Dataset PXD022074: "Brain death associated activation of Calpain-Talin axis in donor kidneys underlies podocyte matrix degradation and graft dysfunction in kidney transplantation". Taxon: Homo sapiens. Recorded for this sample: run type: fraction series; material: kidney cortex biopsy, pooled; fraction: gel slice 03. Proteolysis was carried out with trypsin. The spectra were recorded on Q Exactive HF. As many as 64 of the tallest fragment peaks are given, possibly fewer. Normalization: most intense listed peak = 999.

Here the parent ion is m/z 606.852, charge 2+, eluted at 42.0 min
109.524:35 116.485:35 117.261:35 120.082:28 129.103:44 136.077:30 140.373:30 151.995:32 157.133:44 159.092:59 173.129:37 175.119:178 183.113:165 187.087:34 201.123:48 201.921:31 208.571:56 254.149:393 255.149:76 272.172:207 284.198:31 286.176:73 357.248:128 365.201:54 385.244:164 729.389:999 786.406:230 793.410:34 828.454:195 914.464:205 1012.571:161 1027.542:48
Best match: VTALVPSEAAVR
Confidence: very likely
Next best: none
Calculated monoisotopic mass: 1211.6874 Da | Share of listed intensity explained: 67% | Bonds covered: 4 of 11 | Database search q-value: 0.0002 | Species: Homo sapiens | Order not shown by the fragments: V1-T2, A3-L4, P6-V11
Peaks accounted for:
- y(1), 175.119
- y(7), 729.389
- y(7) 2+, 365.201
- y(8), 828.454
- y(10), 1012.571
- b(2), 201.123
- b(4), 385.244
- b(2)-H2O, 183.113
- b(3)-H2O, 254.149
- a(2), 173.129
- a(4), 357.248
- int ALV, 284.198
- int TAL, 286.176